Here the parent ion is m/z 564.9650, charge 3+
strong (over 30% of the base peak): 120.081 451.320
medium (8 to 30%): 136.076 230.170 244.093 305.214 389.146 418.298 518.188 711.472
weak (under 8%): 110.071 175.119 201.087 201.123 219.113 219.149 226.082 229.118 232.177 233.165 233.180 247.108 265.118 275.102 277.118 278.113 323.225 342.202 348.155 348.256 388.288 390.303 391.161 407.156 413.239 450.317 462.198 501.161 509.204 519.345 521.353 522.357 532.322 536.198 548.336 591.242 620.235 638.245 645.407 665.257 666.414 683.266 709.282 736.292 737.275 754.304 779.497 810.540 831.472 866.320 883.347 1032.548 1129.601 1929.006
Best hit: EYNEFAEVFLK[TMTpro]
Assignment confidence: 0.99
Other contenders: none
Chemical formula: C74[13C]7H118N14[15N]2O23
Monoisotopic mass: 1691.8731 Da
Mass error: +0.0 ppm
Explained intensity: 71%
Bond coverage: 7 of 10
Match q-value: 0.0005
Precursor neutral mass: 1691.873 Da
Stretches of unproven order: E1-N3, F9-L10
Ion assignments:
120.081: imm F
451.320: y1
711.472: y3
518.188: b4-18
305.214: whole tag
244.093: internal NE
389.146: b3-18
136.076: imm Y
391.161: internal NEF
265.118: a2
407.156: b3
536.198: b4
883.347: b7
229.118: internal EV
348.155: internal EFA
665.257: b5-18
201.123: internal EV-28
201.087: internal AE
754.304: b6
683.266: b5
219.113: internal FA
736.292: b6-18
226.082: internal NE-18
866.320: b7-17
737.275: b6-17
275.102: b2-18
462.198: internal NEFA
810.540: y4
278.113: internal YN
277.118: internal EF

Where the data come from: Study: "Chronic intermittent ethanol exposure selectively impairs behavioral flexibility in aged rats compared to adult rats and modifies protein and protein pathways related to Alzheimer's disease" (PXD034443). Origin (species): Rattus norvegicus. The protease used was trypsin. For these measurements the instrument was Q Exactive HF.